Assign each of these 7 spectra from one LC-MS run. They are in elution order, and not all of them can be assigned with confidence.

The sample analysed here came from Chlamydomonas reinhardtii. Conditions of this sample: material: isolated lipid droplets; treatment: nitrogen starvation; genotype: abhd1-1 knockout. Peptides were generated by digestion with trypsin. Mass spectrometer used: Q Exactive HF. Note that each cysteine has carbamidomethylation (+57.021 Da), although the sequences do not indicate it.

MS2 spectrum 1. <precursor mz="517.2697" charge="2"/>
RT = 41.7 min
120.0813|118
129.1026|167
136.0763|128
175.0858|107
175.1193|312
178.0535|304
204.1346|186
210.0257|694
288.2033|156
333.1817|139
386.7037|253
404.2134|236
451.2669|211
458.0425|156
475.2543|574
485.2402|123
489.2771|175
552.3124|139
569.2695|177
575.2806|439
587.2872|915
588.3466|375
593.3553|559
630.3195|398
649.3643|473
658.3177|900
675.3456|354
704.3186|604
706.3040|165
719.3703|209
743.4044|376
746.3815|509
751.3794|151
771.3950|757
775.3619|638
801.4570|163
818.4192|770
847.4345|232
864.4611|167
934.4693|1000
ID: VSGW[+15.9949]LAAEGK, moderate, 75%
Peak identities:
120.0813|118 [none]
129.1026|167 [y1-H2O]
136.0763|128 [none]
175.0858|107 [none]
175.1193|312 [none]
178.0535|304 [none]
204.1346|186 [y2]
210.0257|694 [none]
288.2033|156 [none]
333.1817|139 [y3]
386.7037|253 [y7-H2O^2]
404.2134|236 [y4]
451.2669|211 [none]
458.0425|156 [none]
475.2543|574 [y5]
485.2402|123 [none]
489.2771|175 [none]
552.3124|139 [none]
569.2695|177 [none]
575.2806|439 [none]
587.2872|915 [none]
588.3466|375 [y6]
593.3553|559 [none]
630.3195|398 [b6]
649.3643|473 [none]
658.3177|900 [none]
675.3456|354 [none]
704.3186|604 [none]
706.3040|165 [none]
719.3703|209 [none]
743.4044|376 [none]
746.3815|509 [none]
751.3794|151 [none]
771.3950|757 [none]
775.3619|638 [none]
801.4570|163 [none]
818.4192|770 [none]
847.4345|232 [y8]
864.4611|167 [none]
934.4693|1000 [y9]

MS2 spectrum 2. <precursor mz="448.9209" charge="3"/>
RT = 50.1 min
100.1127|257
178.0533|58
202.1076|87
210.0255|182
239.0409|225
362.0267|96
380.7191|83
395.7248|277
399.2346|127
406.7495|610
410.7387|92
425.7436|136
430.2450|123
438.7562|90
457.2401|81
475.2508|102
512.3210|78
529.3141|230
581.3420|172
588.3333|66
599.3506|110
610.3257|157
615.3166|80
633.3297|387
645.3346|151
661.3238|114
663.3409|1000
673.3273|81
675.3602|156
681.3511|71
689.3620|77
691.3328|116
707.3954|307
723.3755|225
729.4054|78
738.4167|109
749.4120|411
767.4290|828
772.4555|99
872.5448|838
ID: RELLSASLEQAK, strong, 90%
Peak identities:
100.1127|257 [none]
178.0533|58 [none]
202.1076|87 [none]
210.0255|182 [none]
239.0409|225 [none]
362.0267|96 [none]
380.7191|83 [none]
395.7248|277 [none]
399.2346|127 [b3]
406.7495|610 [none]
410.7387|92 [none]
425.7436|136 [none]
430.2450|123 [none]
438.7562|90 [none]
457.2401|81 [y4-H2O]
475.2508|102 [y4]
512.3210|78 [b4]
529.3141|230 [none]
581.3420|172 [b5-H2O]
588.3333|66 [y5]
599.3506|110 [b5]
610.3257|157 [none]
615.3166|80 [none]
633.3297|387 [none]
645.3346|151 [none]
661.3238|114 [none]
663.3409|1000 [none]
673.3273|81 [none]
675.3602|156 [y6]
681.3511|71 [none]
689.3620|77 [none]
691.3328|116 [none]
707.3954|307 [none]
723.3755|225 [none]
729.4054|78 [none]
738.4167|109 [none]
749.4120|411 [none]
767.4290|828 [none]
772.4555|99 [none]
872.5448|838 [none]

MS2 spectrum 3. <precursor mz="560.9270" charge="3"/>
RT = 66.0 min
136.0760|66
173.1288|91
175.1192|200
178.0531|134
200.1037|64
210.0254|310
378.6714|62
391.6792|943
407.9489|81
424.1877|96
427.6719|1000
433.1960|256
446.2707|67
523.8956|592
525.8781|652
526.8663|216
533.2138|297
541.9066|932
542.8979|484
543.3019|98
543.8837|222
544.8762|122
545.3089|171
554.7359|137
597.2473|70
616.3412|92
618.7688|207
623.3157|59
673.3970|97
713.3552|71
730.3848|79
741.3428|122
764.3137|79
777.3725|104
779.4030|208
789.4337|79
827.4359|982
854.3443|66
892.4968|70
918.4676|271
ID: GAAAVYAPDPNAGALER + a calcium ion in place of two protons (+37.947 Da) (site open), weak, 40%
Peak identities:
136.0760|66 [imm(Y)]
173.1288|91 [none]
175.1192|200 [y1]
178.0531|134 [none]
200.1037|64 [b3]
210.0254|310 [none]
378.6714|62 [none]
391.6792|943 [none]
407.9489|81 [none]
424.1877|96 [none]
427.6719|1000 [none]
433.1960|256 [none]
446.2707|67 [none]
523.8956|592 [none]
525.8781|652 [none]
526.8663|216 [none]
533.2138|297 [none]
541.9066|932 [none]
542.8979|484 [none]
543.3019|98 [none]
543.8837|222 [none]
544.8762|122 [none]
545.3089|171 [y5]
554.7359|137 [none]
597.2473|70 [none]
616.3412|92 [y6]
618.7688|207 [none]
623.3157|59 [none]
673.3970|97 [none]
713.3552|71 [y7-NH3]
730.3848|79 [y7]
741.3428|122 [y14^2]
764.3137|79 [none]
777.3725|104 [none]
779.4030|208 [none]
789.4337|79 [none]
827.4359|982 [y8]
854.3443|66 [b9]
892.4968|70 [none]
918.4676|271 [none]

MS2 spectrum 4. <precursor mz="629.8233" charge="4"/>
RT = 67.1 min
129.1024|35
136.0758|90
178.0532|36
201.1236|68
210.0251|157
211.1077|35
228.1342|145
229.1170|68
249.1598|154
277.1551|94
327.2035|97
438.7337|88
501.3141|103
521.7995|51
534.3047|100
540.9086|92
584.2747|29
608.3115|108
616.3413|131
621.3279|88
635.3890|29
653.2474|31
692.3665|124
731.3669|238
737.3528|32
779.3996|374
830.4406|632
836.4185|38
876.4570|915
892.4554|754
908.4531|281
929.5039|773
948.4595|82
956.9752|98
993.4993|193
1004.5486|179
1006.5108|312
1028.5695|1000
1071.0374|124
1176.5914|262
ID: YLVEVEPARPAN[+0.9840]GDKPSASPVYR, strong, 90%
Peak identities:
129.1024|35 [none]
136.0758|90 [imm(Y)]
178.0532|36 [none]
201.1236|68 [int. VE-CO]
210.0251|157 [none]
211.1077|35 [int. VE-H2O]
228.1342|145 [none]
229.1170|68 [int. VE]
249.1598|154 [a2]
277.1551|94 [b2]
327.2035|97 [none]
438.7337|88 [y8^2]
501.3141|103 [none]
521.7995|51 [none]
534.3047|100 [y4]
540.9086|92 [none]
584.2747|29 [none]
608.3115|108 [int. PARPAN[+0.9840]]
616.3413|131 [none]
621.3279|88 [y5]
635.3890|29 [none]
653.2474|31 [none]
692.3665|124 [y6]
731.3669|238 [none]
737.3528|32 [none]
779.3996|374 [y7]
830.4406|632 [b7]
836.4185|38 [none]
876.4570|915 [y8]
892.4554|754 [y17^2]
908.4531|281 [none]
929.5039|773 [none]
948.4595|82 [y18-NH3^2]
956.9752|98 [y18^2]
993.4993|193 [none]
1004.5486|179 [y9]
1006.5108|312 [y19^2]
1028.5695|1000 [none]
1071.0374|124 [y20^2]
1176.5914|262 [y11]

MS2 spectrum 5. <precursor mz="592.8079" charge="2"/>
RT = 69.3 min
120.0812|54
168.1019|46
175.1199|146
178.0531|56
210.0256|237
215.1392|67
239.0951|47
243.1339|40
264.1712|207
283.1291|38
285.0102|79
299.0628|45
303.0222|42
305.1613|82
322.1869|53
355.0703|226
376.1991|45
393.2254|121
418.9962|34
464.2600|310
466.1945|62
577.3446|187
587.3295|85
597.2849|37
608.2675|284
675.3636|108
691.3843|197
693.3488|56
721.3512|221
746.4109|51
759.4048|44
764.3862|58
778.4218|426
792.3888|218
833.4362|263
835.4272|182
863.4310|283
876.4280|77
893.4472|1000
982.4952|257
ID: AHLAAENIPAR and a sodium ion in place of a proton (+21.982 Da), position not fixed by the fragments, very weak, 25%
Peak identities:
120.0812|54 [none]
168.1019|46 [none]
175.1199|146 [y1]
178.0531|56 [none]
210.0256|237 [none]
215.1392|67 [none]
239.0951|47 [none]
243.1339|40 [none]
264.1712|207 [none]
283.1291|38 [none]
285.0102|79 [none]
299.0628|45 [none]
303.0222|42 [none]
305.1613|82 [none]
322.1869|53 [b3]
355.0703|226 [none]
376.1991|45 [none]
393.2254|121 [b4]
418.9962|34 [none]
464.2600|310 [b5]
466.1945|62 [none]
577.3446|187 [none]
587.3295|85 [none]
597.2849|37 [b6-H2O]
608.2675|284 [none]
675.3636|108 [none]
691.3843|197 [none]
693.3488|56 [none]
721.3512|221 [y6]
746.4109|51 [none]
759.4048|44 [none]
764.3862|58 [none]
778.4218|426 [none]
792.3888|218 [y7]
833.4362|263 [none]
835.4272|182 [none]
863.4310|283 [y8]
876.4280|77 [none]
893.4472|1000 [none]
982.4952|257 [none]

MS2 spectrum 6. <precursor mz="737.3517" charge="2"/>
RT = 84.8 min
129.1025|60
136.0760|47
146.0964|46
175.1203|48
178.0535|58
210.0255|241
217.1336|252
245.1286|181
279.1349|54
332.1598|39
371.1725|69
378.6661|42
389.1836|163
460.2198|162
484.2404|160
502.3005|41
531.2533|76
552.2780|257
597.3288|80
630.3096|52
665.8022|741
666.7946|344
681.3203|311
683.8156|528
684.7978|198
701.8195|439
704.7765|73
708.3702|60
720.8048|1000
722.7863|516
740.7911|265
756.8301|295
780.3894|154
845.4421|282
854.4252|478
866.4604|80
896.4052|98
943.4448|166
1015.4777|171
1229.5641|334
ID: [+26.0157]-FASGAAYVEGGYQK, strong, 85%
Peak identities:
129.1025|60 [y1-H2O]
136.0760|47 [imm(Y)]
146.0964|46 [a1]
175.1203|48 [none]
178.0535|58 [none]
210.0255|241 [none]
217.1336|252 [a2]
245.1286|181 [b2]
279.1349|54 [none]
332.1598|39 [b3]
371.1725|69 [b4-H2O]
378.6661|42 [none]
389.1836|163 [b4]
460.2198|162 [b5]
484.2404|160 [none]
502.3005|41 [none]
531.2533|76 [b6]
552.2780|257 [y5]
597.3288|80 [none]
630.3096|52 [none]
665.8022|741 [none]
666.7946|344 [none]
681.3203|311 [y6]
683.8156|528 [none]
684.7978|198 [none]
701.8195|439 [none]
704.7765|73 [none]
708.3702|60 [none]
720.8048|1000 [none]
722.7863|516 [none]
740.7911|265 [none]
756.8301|295 [none]
780.3894|154 [y7]
845.4421|282 [none]
854.4252|478 [none]
866.4604|80 [none]
896.4052|98 [none]
943.4448|166 [y8]
1015.4777|171 [none]
1229.5641|334 [none]

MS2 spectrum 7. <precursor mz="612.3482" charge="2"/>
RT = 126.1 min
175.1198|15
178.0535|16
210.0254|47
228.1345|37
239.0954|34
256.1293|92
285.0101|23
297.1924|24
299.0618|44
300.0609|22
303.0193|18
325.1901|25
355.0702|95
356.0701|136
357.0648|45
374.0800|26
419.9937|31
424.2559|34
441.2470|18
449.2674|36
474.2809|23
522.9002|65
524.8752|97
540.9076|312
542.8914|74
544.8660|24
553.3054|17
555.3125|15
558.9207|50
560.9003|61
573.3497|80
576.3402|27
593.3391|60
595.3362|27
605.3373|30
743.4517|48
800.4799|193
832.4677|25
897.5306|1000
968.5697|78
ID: [+27.9949]-QVAPGGIVIWR, strong, 85%
Peak identities:
175.1198|15 [y1]
178.0535|16 [none]
210.0254|47 [none]
228.1345|37 [a2]
239.0954|34 [none]
256.1293|92 [b2]
285.0101|23 [none]
297.1924|24 [none]
299.0618|44 [none]
300.0609|22 [none]
303.0193|18 [none]
325.1901|25 [none]
355.0702|95 [none]
356.0701|136 [none]
357.0648|45 [none]
374.0800|26 [none]
419.9937|31 [none]
424.2559|34 [int. PGGIV]
441.2470|18 [none]
449.2674|36 [y8^2]
474.2809|23 [y3]
522.9002|65 [none]
524.8752|97 [none]
540.9076|312 [none]
542.8914|74 [none]
544.8660|24 [none]
553.3054|17 [none]
555.3125|15 [none]
558.9207|50 [none]
560.9003|61 [none]
573.3497|80 [y4]
576.3402|27 [none]
593.3391|60 [none]
595.3362|27 [none]
605.3373|30 [none]
743.4517|48 [y6]
800.4799|193 [y7]
832.4677|25 [none]
897.5306|1000 [y8]
968.5697|78 [y9]